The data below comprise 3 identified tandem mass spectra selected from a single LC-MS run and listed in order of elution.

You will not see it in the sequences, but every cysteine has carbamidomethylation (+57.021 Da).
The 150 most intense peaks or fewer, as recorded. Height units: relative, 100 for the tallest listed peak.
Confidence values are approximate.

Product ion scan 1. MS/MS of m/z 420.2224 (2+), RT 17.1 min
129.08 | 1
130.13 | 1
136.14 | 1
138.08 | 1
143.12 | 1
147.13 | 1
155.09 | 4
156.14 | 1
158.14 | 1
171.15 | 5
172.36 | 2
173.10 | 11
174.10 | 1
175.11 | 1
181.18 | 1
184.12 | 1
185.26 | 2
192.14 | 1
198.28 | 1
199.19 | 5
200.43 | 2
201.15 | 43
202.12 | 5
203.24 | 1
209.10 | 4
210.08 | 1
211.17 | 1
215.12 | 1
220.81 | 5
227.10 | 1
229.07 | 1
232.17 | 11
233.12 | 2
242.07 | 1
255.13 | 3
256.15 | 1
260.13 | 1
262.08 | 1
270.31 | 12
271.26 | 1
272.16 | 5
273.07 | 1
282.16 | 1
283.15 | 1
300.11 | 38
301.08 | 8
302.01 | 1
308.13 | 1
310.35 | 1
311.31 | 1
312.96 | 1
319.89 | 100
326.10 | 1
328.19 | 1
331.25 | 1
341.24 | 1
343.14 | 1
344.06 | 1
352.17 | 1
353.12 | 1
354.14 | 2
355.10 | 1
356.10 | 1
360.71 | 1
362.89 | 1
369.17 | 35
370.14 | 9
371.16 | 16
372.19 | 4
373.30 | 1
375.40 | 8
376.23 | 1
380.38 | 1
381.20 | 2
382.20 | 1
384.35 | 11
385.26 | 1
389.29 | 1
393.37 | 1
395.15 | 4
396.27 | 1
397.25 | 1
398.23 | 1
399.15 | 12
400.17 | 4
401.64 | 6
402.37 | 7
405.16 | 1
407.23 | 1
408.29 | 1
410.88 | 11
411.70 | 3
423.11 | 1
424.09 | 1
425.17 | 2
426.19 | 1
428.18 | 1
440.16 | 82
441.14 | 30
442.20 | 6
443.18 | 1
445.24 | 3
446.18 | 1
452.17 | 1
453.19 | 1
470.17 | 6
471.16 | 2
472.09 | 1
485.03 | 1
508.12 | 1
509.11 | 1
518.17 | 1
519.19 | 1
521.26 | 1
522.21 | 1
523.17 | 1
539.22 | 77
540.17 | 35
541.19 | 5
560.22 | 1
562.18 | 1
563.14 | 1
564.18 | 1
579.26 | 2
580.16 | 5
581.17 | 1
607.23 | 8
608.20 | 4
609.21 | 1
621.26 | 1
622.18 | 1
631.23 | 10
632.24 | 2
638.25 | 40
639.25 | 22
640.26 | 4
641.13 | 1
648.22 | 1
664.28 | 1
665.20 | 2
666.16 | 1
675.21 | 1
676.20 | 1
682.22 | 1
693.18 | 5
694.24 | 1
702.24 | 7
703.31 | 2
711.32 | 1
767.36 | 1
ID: HAADNALK
Match confidence: 90%
Calculated monoisotopic mass: 838.4297 Da; Share of listed intensity explained: 6%; Species: Escherichia coli
Ion assignments:
ion	m/z
y4	445.24
y6 +AD	631.23
y7 +A	702.24
b2 +HA	209.10
b4 +AD	395.15
b6 +NA	580.16
b7 +L	693.18
b4 isotope	396.27
y4 isotope	446.18
b6 isotope	581.17
y6 isotope	632.24
b7 isotope	694.24
y7 isotope	703.31

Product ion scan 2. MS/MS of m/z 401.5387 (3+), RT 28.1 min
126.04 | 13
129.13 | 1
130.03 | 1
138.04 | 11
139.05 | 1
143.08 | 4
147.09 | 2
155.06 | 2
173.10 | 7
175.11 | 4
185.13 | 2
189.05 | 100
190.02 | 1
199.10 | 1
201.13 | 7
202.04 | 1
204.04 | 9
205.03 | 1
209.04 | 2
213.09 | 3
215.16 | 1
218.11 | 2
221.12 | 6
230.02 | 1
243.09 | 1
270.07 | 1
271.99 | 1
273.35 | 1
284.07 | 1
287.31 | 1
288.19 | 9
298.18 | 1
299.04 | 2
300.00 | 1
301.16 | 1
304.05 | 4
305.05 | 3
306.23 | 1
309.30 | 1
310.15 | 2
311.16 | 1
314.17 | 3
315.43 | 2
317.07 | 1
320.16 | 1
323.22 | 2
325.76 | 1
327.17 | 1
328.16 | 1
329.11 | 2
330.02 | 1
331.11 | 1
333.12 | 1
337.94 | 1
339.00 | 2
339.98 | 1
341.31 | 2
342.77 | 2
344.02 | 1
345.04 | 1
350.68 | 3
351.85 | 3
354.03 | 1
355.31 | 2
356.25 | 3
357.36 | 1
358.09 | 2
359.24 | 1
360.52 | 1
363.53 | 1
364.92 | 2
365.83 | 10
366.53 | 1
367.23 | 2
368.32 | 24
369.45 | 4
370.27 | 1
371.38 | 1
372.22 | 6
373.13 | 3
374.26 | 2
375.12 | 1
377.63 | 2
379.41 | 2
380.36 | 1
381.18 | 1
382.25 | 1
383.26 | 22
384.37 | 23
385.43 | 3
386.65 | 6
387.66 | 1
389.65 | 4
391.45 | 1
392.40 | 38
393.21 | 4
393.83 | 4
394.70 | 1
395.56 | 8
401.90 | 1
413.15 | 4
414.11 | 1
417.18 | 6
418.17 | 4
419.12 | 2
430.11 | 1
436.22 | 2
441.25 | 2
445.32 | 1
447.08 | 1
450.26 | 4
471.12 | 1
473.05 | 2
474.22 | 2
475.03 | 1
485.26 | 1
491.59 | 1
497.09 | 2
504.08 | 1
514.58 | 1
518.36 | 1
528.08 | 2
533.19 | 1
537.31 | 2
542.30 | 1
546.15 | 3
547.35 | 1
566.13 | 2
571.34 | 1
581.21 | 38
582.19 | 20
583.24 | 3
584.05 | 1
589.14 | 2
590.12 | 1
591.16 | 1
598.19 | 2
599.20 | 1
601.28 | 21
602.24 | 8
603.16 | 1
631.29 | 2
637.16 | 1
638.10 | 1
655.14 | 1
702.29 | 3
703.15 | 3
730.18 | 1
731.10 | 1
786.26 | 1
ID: KNAVDEEIER
Match confidence: 90%
Calculated monoisotopic mass: 1201.5939 Da; Share of listed intensity explained: 6%; Species: Escherichia coli
Ion assignments:
ion	m/z
y1 +R	175.11
y2 +E	304.05
y3 +I	417.18
y4 +E	546.15
b3 +KNA	314.17
b4 +V	413.15
b7 2+ +DEE	393.83
b8 2+ +I	450.26
b4 isotope	414.11

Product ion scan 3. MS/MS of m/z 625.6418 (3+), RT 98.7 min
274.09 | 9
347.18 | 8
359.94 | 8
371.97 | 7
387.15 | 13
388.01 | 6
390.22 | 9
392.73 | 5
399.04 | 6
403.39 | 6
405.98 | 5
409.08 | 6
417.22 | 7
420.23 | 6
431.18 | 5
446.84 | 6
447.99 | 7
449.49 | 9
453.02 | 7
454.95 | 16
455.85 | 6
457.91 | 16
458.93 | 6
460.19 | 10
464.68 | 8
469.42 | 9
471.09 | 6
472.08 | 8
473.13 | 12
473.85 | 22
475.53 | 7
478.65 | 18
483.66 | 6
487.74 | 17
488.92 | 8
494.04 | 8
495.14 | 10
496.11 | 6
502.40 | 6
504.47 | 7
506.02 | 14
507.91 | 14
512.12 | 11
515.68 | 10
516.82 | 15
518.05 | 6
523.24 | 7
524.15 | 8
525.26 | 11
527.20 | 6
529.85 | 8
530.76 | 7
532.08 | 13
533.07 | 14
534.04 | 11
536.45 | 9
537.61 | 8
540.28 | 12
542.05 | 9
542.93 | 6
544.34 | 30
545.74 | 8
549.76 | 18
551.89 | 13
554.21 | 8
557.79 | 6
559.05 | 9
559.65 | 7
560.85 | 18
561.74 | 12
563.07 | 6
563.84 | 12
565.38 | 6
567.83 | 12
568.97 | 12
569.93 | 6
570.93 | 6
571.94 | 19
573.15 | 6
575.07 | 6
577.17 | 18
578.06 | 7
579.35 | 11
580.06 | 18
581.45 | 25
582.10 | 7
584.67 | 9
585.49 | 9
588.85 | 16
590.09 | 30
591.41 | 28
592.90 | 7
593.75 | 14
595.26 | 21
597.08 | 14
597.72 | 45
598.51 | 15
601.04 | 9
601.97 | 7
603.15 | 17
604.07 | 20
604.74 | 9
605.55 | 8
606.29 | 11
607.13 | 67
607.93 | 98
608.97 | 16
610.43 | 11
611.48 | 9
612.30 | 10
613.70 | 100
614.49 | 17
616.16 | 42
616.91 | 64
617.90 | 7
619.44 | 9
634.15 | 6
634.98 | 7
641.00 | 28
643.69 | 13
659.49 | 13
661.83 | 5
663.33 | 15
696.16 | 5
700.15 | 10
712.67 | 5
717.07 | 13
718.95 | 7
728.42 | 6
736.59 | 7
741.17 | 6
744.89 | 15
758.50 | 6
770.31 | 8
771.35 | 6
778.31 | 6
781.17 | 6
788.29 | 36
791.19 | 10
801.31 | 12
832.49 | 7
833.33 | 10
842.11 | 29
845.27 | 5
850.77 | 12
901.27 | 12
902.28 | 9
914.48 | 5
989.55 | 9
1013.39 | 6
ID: DDESDLILWESNAIVR
Match confidence: 90%
Calculated monoisotopic mass: 1873.9058 Da; Share of listed intensity explained: 9%; Species: Escherichia coli
Ion assignments:
ion	m/z
y2 +VR	274.09
y3 +I	387.15
y8 2+	487.74
b3 +DDE	359.94
b8	901.27
b13 2+	744.89
b14 2+ +I	801.31
b15 2+ +V	850.77
y9 2+ or b9 2+	544.34
y7-H2O or b7-H2O	770.31
y7 or b7	788.29

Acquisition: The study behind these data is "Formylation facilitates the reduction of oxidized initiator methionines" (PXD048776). Derived from Escherichia coli. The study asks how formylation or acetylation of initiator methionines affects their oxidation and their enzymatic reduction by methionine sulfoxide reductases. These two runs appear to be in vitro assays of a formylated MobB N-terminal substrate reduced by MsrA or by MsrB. Conditions of this sample: method: C18 nanoLC, Orbitrap Fusion Lumos, positive mode, DDA CID. For digestion, trypsin was used. Peptides were fragmented with CID. The fragment scans are low resolution (about ±0.5 m/z).